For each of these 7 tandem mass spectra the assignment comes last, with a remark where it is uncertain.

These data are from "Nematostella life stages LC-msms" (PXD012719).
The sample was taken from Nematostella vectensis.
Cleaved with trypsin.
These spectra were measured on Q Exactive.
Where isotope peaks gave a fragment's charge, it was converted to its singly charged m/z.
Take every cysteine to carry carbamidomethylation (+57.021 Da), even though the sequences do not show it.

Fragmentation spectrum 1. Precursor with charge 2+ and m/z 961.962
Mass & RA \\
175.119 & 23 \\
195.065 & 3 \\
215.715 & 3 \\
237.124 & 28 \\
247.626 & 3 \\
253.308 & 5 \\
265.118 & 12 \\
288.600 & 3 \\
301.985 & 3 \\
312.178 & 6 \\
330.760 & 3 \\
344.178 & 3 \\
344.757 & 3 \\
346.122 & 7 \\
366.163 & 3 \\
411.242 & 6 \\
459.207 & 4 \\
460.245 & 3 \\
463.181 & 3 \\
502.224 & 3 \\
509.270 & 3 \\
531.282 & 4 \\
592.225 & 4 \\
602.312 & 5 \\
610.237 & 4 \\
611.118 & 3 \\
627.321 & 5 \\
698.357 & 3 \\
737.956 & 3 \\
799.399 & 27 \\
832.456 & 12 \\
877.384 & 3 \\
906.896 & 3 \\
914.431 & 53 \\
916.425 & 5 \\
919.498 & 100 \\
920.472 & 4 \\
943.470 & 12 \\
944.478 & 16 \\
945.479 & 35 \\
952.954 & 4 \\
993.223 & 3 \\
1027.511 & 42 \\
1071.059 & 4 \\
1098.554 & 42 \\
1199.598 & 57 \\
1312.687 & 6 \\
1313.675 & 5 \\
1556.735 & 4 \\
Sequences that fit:
- TYTDELTAIDTASEVHR as its M+1 isotope, 0.99
Ions assigned: y1 175.119, a2 237.124, b2 265.118, y2 312.178, int TDE 346.122, b3 366.163, y3 411.242, int TDEL 459.207, b4-18 463.181, b5-18 592.225, b5 610.237, y5 627.321, y6 698.357, y7 799.399, b8-18 877.384, y8 914.431, parent-17^2 952.954, y9 1027.511, y10 1098.554, y11 1199.598, y12 1312.687, y14 1556.735

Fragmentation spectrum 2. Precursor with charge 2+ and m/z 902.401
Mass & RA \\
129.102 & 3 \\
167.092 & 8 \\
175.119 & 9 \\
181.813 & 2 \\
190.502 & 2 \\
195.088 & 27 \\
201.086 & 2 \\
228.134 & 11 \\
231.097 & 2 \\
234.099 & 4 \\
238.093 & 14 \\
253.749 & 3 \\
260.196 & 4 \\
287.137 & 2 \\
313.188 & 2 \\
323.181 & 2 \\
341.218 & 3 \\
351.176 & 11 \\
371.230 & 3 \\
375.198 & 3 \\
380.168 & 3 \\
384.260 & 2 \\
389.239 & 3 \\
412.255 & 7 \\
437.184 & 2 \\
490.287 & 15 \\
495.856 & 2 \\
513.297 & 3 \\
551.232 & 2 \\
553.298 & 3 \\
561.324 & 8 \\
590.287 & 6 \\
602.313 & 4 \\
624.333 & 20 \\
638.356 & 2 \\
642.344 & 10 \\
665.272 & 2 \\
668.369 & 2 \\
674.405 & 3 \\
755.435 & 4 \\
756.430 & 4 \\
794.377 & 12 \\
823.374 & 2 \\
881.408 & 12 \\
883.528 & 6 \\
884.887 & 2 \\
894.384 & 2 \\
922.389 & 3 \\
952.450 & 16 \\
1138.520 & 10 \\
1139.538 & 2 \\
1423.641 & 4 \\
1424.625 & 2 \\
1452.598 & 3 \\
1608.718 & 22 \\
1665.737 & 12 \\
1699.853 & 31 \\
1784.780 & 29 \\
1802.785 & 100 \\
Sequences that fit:
- HGGGAGNNWASGFSQAER as its M+1 isotope, 0.99
Ions assigned: a2 167.092, y1 175.119, b2 195.088, b3-18 234.099, y2-17 287.137, y3 375.198, b5 380.168, b6 437.184, b7 551.232, y5 590.287, b8 665.272, y7 794.377, y8 881.408, b10 922.389, y9 952.450, y10 1138.520, y13 1423.641, y16 1608.718, y17 1665.737, parent 1802.785

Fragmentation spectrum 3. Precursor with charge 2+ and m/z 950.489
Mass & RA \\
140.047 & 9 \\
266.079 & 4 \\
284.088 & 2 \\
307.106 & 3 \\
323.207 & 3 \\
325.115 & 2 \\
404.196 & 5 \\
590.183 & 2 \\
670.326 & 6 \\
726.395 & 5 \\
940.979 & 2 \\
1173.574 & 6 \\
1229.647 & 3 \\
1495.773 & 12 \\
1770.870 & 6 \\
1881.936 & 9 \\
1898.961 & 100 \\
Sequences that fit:
- RGNVAGDFKNNPPKPCK as its M+1 isotope, 0.60
Ions assigned: int PPK 323.207, y3 404.196, b7 670.326, y6 726.395, parent-18^2 940.979, b11 1173.574, y10 1229.647, b14 1495.773, parent 1898.961

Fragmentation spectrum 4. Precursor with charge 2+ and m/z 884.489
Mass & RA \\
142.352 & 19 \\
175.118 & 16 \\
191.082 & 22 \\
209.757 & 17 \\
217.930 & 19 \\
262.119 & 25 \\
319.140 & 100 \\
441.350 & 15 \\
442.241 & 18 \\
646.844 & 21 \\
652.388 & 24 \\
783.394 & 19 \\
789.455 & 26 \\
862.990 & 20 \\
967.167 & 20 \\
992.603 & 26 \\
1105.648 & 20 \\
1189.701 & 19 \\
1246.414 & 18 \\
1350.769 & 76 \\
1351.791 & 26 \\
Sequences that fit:
- (+43.01)-FAGVGGMINILHGLGLR, 0.40
Ions assigned: y1 175.118, b1 191.082, b2 262.119, b3 319.140, y6 652.388, y16^2 789.455, y9 992.603, y13 1350.769

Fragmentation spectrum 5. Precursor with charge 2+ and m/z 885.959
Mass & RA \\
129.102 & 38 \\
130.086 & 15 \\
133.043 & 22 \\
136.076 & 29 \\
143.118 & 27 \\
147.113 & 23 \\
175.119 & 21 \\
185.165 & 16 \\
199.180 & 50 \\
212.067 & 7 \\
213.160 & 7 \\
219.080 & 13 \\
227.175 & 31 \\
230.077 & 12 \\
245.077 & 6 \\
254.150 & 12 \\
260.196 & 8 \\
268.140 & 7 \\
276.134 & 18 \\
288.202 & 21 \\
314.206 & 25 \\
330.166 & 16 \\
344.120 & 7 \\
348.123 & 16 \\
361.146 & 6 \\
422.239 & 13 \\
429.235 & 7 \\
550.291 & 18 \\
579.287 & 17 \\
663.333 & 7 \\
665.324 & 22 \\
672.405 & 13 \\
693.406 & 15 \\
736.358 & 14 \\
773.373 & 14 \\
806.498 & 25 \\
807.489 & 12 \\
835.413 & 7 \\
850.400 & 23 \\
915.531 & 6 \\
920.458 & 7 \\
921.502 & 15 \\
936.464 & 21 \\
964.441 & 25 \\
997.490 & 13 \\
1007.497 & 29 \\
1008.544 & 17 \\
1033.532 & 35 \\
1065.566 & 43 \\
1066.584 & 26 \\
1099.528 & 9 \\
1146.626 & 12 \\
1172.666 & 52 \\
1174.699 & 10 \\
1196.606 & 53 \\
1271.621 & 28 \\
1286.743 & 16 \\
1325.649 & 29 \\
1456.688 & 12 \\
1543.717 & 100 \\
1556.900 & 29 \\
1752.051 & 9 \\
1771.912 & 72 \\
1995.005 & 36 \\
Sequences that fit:
- IISMEMGSDIGSVFKR as its M+1 isotope, 0.90
Ions assigned: y1 175.119, a2 199.180, b2 227.175, b3 314.206, int SME 348.123, y12^2 663.333, y6 693.406, y8 921.502, y9 1008.544, y10 1065.566, y11 1196.606, y12 1325.649, y13 1456.688, y14 1543.717

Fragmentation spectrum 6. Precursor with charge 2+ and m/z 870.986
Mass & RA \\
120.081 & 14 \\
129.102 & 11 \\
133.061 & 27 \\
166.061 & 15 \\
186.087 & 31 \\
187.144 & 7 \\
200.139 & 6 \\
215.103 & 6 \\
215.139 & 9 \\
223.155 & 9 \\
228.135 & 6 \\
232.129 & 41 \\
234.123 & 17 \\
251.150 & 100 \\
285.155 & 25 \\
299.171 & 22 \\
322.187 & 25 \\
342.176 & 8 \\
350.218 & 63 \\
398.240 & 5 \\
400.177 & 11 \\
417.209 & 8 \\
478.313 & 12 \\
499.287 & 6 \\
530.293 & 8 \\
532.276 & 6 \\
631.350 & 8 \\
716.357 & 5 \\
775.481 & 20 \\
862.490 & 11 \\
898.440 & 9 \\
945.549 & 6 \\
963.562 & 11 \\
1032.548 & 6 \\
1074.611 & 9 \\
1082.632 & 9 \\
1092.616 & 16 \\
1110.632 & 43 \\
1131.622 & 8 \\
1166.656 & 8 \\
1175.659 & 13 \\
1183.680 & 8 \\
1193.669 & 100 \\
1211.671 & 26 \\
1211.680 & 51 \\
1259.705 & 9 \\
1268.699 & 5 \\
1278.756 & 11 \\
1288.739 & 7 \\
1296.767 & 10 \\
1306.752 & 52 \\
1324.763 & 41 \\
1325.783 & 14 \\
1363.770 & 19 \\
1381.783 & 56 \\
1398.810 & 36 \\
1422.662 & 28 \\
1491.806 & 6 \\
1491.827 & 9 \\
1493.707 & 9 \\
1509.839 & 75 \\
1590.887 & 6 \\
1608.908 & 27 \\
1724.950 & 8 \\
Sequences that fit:
- LHVKPSISTFTLGQVN, 0.99
Ions assigned: F immonium 120.081, y1 133.061, int GQ 186.087, int TL-28 187.144, int QV-28 200.139, y2-17 215.103, int TL 215.139, a2 223.155, int QV 228.135, y2 232.129, b2 251.150, int GQV 285.155, int LGQ 299.171, y3-18 342.176, b3 350.218, int LGQV 398.240, y4 417.209, b4 478.313, y5 530.293, b7 775.481, b9-18 945.549, b9 963.562, a10 1082.632, b10-18 1092.616, b10 1110.632, a11 1183.680, b11-18 1193.669, b11 1211.680, a12 1296.767, b12-18 1306.752, b12 1324.763, b13-18 1363.770, b13 1381.783, b14-18 1491.827, b14 1509.839, b15-18 1590.887, b15 1608.908

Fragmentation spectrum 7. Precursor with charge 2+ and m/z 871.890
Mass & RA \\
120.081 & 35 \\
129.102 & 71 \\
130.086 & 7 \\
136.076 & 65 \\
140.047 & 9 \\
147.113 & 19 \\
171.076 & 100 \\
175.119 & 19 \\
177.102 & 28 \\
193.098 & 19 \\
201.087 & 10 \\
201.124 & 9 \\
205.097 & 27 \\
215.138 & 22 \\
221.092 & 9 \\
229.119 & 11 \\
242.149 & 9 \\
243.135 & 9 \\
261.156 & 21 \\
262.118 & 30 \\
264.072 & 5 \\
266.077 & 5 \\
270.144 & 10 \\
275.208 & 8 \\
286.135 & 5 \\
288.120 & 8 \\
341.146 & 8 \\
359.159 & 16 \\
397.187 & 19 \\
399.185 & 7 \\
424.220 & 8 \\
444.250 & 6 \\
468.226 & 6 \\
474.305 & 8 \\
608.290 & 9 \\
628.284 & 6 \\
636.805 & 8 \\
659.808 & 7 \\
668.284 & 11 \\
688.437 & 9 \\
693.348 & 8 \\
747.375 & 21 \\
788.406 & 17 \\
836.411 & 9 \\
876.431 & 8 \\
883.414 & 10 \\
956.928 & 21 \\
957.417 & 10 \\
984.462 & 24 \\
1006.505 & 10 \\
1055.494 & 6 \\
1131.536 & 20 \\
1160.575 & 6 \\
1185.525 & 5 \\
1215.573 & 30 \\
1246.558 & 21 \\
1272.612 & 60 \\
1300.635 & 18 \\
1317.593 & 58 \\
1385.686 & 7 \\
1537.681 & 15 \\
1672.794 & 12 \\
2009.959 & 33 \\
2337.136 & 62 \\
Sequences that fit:
- GFGYADFTSKEDYNK as its M+1 isotope, 0.99
Ions assigned: F immonium 120.081, y1-18 129.102, y1-17 130.086, Y immonium 136.076, y1 147.113, a2 177.102, b2 205.097, y2 261.156, b3 262.118, y3 424.220, y5 668.284, y7 883.414, y8 984.462, y9 1131.536, b11-18 1185.525, y10 1246.558, y11 1317.593, y13 1537.681